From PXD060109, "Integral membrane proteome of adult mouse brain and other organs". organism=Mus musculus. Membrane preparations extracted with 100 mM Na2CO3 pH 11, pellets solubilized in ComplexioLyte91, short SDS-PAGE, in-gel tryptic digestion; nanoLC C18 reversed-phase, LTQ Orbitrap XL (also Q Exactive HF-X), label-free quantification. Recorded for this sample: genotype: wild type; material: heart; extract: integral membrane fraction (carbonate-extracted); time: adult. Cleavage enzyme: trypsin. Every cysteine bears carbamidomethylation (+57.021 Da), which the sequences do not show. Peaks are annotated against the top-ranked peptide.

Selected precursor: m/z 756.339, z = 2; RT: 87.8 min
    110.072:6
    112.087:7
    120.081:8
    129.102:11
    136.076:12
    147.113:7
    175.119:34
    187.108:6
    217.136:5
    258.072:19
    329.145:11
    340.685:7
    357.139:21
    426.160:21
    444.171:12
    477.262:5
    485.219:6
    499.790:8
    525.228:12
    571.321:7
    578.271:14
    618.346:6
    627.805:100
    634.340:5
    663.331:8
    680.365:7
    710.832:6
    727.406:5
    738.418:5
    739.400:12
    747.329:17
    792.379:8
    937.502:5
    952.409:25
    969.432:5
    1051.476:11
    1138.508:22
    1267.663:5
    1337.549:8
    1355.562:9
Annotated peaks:
112.09 imm. R-NH3
136.08 imm. Y
175.12 y1
187.11 VS internal
258.07 b3
329.15 a4
357.14 b4
426.16 b5-H2O
444.17 b5
477.26 y3-NH3
485.22 y6++
525.23 b6-H2O
578.27 y8++
627.81 y9++
663.33 y4-NH3
680.37 y4
747.33 precursor-H2O++
792.38 y5-NH3
952.41 y6-NH3
969.43 y6
1051.48 y7-NH3
1138.51 y8-NH3
1337.55 b11
Proposed peptide: [+27.9949]-GGDVSVCEWYRR
Chance of being right: 0.90
Next best: none in contention
Mods: formylation on the N-terminus
Calculated monoisotopic mass: 1510.6623 Da
Bonds covered: 6 of 11
Species: Mus musculus
Neutral mass: 1510.663 Da
Stretches of unproven order: G1-D3, C7-E8, W9-R11